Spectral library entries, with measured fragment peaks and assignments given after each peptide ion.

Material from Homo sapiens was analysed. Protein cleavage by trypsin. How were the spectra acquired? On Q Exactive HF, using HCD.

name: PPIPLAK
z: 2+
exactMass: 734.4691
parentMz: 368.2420
120.081:257
129.102:321 "y1-H2O"
130.065:55
130.086:222 "y1-NH3"
136.076:64
147.113:256 "y1"
149.023:56
149.045:319
155.082:181
158.092:85
160.043:61
167.056:603
173.092:521
175.119:355
178.053:108
183.149:324
185.165:82
190.097:54
192.015:92
193.966:190
195.113:61 "b2"
197.128:60
200.140:49 "y2-H2O"
201.087:295
205.957:83
210.026:82
211.144:257
211.977:275
218.150:243 "y2"
220.926:68
225.043:57
250.029:213
255.014:62
255.967:68
265.961:127
268.039:257
271.078:53
281.052:68
282.181:212 "internal PLA"
291.994:62
292.991:54
293.990:96
299.062:593
303.068:56
304.064:48
305.161:145
308.197:193 "b3"
319.716:116 "y6^2"
322.187:229
359.695:120
361.199:134
405.250:102 "b4"
421.255:331
428.287:999 "y4"
490.338:100 "a5"
492.318:76 "internal PIPLA"
518.334:128 "b5"
534.340:689
541.371:64 "y5"
561.376:115 "a6"
589.371:52 "b6"
607.310:51
638.424:424 "y6"
663.383:92
Est. probability: 0.99